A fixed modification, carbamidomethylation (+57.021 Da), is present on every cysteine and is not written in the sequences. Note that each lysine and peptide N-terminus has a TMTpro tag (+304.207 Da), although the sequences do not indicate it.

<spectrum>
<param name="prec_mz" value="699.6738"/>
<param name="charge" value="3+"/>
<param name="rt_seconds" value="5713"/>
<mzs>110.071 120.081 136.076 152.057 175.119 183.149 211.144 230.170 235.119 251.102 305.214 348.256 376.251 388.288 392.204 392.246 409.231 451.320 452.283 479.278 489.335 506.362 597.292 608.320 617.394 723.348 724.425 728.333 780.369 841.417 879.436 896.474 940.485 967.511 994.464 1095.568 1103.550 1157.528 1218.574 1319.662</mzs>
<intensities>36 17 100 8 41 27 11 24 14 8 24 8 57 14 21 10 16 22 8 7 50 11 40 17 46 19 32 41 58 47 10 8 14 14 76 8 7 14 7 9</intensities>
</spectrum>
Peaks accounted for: 175.119 y1, 409.231 y3, 597.292 y5, 728.333 y6, 841.417 y7, 940.485 y8, 1103.550 y9, 1218.574 y10, 392.246 b1, 479.278 b2, 608.320 b3, 723.348 b4, 780.369 b5, 879.436 b6, 994.464 b7, 1157.528 b8, 392.204 y3-NH3, 235.119 internal PH, 110.071 imm H, 136.076 imm Y, 305.214 cleaved tag
Sequence: SSEN(+0.98)GVDYVIMGMPHR [high]
PTMs: deamidation on N4
Monoisotopic mass: 2095.9992 Da
Error: +0.2 ppm
Explained intensity: 62%
Bonds covered: 13 of 15
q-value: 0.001
Protein match: 2-oxoglutarate dehydrogenase complex component E1 (OGDH, Q02218)
Location: 297-312
Taxon: Homo sapiens

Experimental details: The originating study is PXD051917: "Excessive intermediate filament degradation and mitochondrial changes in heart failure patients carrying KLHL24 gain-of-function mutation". The sample comes from Homo sapiens. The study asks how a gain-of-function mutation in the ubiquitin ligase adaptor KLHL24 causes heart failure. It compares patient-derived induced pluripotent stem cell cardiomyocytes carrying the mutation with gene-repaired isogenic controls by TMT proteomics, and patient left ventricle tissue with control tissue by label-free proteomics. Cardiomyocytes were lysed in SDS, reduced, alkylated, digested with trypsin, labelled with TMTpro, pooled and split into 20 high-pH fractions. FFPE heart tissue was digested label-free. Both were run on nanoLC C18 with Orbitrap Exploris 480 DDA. Proteins were cut into peptides with trypsin. Note that the data were acquired on Orbitrap Exploris 480 with HCD fragmentation.